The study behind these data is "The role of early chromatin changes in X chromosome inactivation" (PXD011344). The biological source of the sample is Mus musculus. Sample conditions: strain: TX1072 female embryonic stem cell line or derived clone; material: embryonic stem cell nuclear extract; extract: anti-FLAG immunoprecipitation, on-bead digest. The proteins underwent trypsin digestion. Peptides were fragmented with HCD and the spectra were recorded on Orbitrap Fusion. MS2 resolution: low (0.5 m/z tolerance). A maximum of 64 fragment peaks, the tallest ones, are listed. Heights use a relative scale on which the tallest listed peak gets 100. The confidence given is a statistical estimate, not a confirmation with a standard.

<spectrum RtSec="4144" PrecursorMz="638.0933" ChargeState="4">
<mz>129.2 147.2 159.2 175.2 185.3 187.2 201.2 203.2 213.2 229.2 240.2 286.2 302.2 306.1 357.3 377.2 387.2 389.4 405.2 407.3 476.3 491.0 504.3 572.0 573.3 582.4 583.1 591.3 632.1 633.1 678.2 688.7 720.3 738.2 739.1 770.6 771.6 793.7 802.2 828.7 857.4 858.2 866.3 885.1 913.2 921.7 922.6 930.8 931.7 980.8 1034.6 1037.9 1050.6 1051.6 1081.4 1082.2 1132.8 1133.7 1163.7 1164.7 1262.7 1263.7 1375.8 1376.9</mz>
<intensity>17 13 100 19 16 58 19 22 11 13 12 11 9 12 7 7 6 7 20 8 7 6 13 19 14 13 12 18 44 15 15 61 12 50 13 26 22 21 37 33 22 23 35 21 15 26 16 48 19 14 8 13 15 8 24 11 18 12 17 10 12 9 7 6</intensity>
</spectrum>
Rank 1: SVVCSDVEQQVIVIEEEKKFLK (0.99)
Mods: none | Chemical formula: C113H189N27O37S | Mass error: -0.7 ppm | Share of listed intensity explained: 56% | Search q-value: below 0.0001 | Precursor neutral mass: 2548.344 Da | Residues whose order the peaks leave open: S1-V2, E15-K19, F20-L21
Labelled peaks:
129.2,y1-18
147.2,y1
159.2,a2
187.2,b2
286.2,b3
407.3,y3
476.3,b5
573.3,b6-18
582.4,y9^2
591.3,b6
632.1,y10^2
688.7,y11^2
738.2,y12^2
802.2,y13^2
866.3,y14^2
921.7,y7 or y15-18^2
930.8,y15^2
1037.9,y17^2
1050.6,y8
1051.6,y8 isotope
1081.4,y18^2
1132.8,y19^2
1163.7,y9
1164.7,y9 isotope
1262.7,y10
1263.7,y10 isotope
1375.8,y11
1376.9,y11 isotope